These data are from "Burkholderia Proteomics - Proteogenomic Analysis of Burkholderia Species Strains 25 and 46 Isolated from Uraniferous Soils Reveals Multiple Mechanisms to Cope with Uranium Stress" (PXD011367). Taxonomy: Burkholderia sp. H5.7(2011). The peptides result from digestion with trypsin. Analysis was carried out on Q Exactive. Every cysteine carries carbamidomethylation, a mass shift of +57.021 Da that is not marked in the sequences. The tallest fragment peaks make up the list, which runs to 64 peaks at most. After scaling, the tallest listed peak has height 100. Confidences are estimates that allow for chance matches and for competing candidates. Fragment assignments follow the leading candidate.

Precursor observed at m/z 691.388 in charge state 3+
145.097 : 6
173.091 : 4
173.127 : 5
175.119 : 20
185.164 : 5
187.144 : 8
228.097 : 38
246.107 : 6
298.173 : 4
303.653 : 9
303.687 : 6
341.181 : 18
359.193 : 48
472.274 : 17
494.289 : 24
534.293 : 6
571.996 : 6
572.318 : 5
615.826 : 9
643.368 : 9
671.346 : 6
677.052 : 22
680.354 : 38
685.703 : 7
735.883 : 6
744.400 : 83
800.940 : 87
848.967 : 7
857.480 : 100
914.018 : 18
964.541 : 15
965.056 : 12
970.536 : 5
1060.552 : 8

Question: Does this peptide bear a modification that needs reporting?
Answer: Yes. The peptide carries the following: carbamylation on the N-terminus.

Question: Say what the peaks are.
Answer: y14++ 857.48, y13++ 800.94, y12++ 744.40, b3+ 359.19, b2-H2O+ 228.10, y11++ 680.35, y8++ 494.29, y1+ 175.12, b3-H2O+ 341.18, y15++ 914.02, b4+ 472.27, y16++ 964.54, y16+++ 643.37, y10++ 615.83, precursor-NH3+++ 685.70, y14-NH3++ 848.97, b2+ 246.11, y12-NH3++ 735.88, y11-H2O++ 671.35, b9-H2O++ 534.29, y8-NH3+ 970.54

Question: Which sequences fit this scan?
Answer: [+43.0058]-TTILLKENEPFEVAIRR
Est. probability: 0.90
Could also be: none in contention